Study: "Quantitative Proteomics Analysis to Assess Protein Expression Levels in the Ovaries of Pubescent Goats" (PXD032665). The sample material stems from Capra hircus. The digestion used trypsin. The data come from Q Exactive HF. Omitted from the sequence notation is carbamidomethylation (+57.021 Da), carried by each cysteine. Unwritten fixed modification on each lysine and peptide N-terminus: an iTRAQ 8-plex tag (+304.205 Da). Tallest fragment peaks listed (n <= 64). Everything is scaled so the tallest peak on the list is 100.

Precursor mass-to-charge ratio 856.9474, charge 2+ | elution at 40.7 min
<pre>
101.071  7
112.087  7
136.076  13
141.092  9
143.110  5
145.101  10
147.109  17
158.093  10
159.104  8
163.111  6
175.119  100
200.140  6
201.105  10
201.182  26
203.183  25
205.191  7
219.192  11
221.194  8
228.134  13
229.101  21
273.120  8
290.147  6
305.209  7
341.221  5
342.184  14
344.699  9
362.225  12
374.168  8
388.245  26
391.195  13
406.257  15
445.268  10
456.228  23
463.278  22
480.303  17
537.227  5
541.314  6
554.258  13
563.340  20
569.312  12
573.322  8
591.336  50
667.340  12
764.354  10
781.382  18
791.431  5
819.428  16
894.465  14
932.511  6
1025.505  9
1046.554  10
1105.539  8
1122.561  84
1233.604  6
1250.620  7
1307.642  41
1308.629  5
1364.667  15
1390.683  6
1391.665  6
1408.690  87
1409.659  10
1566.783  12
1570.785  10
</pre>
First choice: TGQPMINLYTDR 0.99
Modifications: only the fixed ones
Theoretical neutral mass: 1711.8870 Da
Precursor error: -3.9 ppm
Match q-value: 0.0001
Observed mass: 1711.880 Da
Assigned peaks:
<pre>
101.071  7 (immonium Q)
112.087  7 (immonium R-NH3)
136.076  13 (immonium Y)
141.092  9 (?)
143.110  5 (?)
145.101  10 (?)
147.109  17 (?)
158.093  10 (y1-NH3)
159.104  8 (?)
163.111  6 (?)
175.119  100 (y1)
200.140  6 (int(IN-CO))
201.105  10 (int(PM-CO))
201.182  26 (?)
203.183  25 (?)
205.191  7 (?)
219.192  11 (?)
221.194  8 (?)
228.134  13 (int(IN))
229.101  21 (int(PM))
273.120  8 (y2-NH3)
290.147  6 (y2)
305.209  7 (?)
341.221  5 (int(INL))
342.184  14 (int(PMI))
344.699  9 (?)
362.225  12 (?)
374.168  8 (y3-NH3)
388.245  26 (?)
391.195  13 (y3)
406.257  15 (b1)
445.268  10 (b2-H2O)
456.228  23 (int(PMIN))
463.278  22 (b2)
480.303  17 (?)
537.227  5 (y4-NH3)
541.314  6 (?)
554.258  13 (y4)
563.340  20 (a3)
569.312  12 (int(PMINL))
573.322  8 (b3-H2O)
591.336  50 (b3)
667.340  12 (y5)
764.354  10 (y6-NH3)
781.382  18 (y6)
791.431  5 (?)
819.428  16 (b5)
894.465  14 (y7)
932.511  6 (b6)
1025.505  9 (y8)
1046.554  10 (b7)
1105.539  8 (y9-NH3)
1122.561  84 (y9)
1233.604  6 (y10-NH3)
1250.620  7 (y10)
1307.642  41 (y11)
1308.629  5 (?)
1364.667  15 (?)
1390.683  6 (?)
1391.665  6 (?)
1408.690  87 (?)
1409.659  10 (?)
1566.783  12 (?)
1570.785  10 (?)
</pre>